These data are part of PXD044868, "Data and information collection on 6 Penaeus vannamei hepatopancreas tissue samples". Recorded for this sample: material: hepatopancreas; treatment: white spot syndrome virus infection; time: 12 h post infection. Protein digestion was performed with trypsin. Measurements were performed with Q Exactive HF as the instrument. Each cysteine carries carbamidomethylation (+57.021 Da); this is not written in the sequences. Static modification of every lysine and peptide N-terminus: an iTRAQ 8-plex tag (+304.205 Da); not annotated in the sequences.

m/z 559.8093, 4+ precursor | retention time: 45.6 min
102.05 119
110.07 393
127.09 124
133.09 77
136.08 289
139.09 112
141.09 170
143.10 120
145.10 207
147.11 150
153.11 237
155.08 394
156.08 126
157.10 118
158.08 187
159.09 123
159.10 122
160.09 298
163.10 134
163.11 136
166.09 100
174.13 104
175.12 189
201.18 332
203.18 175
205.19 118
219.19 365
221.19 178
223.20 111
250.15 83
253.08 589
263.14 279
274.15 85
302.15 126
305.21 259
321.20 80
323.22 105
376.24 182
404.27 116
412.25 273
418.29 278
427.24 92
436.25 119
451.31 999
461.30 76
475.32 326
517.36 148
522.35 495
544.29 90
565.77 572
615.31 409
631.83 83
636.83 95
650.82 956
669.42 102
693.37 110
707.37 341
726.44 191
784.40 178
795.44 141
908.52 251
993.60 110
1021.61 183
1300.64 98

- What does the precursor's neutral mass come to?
  2235.208 Da, the result of (m/z minus 1.00728) times 4.

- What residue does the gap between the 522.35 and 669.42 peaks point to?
  Observed difference: 147.07. Matching residue: phenylalanine (F). Residue mass: 147.07.

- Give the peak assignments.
  y1 451.31 | y2 522.35 | y3 669.42 | y4 726.44 | y5++ 412.25 | b6++ 565.77 | b7++ 615.31 | b8 1300.64 | b8++ 650.82 | b9++ 707.37 | b11++ 784.40 | int PGF 302.15 | imm. E 102.05 | imm. Y 136.08

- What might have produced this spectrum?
  YFERDDVALPGFAK
Match probability: 0.99

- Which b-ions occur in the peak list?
  b6, b7, b8, b9 and b11.

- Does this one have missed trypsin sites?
  Yes; the enzyme missed 1, after R4.

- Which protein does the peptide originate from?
  Ferritin (C7M84_017430, A0A423SK61), residues 37 to 50 (shared; other genes: 1).

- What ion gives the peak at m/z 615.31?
  The peak at m/z 615.31 is assigned to b7++, which represents the first 7 residues (YFERDDV), charge 2+.